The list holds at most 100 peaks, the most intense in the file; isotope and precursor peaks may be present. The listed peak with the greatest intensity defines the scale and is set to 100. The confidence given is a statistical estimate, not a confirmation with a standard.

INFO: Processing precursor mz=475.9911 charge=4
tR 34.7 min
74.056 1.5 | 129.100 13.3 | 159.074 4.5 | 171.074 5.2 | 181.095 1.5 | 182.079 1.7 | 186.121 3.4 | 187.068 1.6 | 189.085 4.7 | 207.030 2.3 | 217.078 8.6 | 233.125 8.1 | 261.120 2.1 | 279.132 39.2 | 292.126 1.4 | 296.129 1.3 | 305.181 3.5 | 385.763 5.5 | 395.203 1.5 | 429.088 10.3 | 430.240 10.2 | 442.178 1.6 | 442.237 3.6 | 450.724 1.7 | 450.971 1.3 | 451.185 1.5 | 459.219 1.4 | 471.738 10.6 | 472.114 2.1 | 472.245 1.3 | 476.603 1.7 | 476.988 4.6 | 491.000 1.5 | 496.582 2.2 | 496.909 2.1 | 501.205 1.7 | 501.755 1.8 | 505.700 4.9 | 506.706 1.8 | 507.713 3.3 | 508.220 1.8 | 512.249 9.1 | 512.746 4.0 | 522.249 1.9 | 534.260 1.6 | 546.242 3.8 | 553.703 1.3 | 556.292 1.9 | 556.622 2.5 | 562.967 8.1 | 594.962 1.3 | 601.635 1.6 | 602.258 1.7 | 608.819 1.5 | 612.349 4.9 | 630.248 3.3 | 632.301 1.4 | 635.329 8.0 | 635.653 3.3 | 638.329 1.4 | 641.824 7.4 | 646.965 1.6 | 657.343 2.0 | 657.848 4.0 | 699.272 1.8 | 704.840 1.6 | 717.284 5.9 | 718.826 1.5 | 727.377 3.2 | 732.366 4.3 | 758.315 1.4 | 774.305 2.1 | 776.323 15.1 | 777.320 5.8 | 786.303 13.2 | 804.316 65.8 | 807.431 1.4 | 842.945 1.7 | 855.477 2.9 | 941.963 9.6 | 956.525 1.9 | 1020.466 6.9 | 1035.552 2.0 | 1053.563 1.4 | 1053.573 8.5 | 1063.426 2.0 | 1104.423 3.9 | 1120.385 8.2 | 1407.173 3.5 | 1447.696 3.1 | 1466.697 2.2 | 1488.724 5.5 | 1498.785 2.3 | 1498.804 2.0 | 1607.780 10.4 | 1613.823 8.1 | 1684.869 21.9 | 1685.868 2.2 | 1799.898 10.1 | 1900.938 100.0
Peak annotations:
305.181  y3
442.237  y4
612.349  y6
727.377  y7
855.477  y8
956.525  y9
1053.573  y10
608.819  y11^2
657.343  y12^2
1498.804  y14
1613.823  y15
807.431  y15^2
1684.869  y16
842.945  y16^2
1799.898  y17
217.078  b2
1035.552  y10-H2O
189.085  a2
471.738  prec-NH3^4
1900.938  prec
1685.868  y16 isotope
Putative peptide: TDADGKPYPTKN[+0.9840]GIHGTK
Posterior probability: 0.99
PTMs: deamidation on N12
Molecular formula: C82H129N23O29
Monoisotopic mass: 1899.9327 Da
Mass error: +1.4 ppm
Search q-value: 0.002
Source protein: Zinc-containing ferredoxin (CPM_0273, A0A1N5SNY9)
Residues: 44-61
Neutral mass: 1899.935 Da

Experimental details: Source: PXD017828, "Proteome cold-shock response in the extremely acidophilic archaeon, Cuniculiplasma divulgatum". Sample from Cuniculiplasma divulgatum. Experimental condition: strain: S5 (JCM 30642T); material: cells; medium: modified DSMZ medium 88. Digestion of the proteins employed trypsin.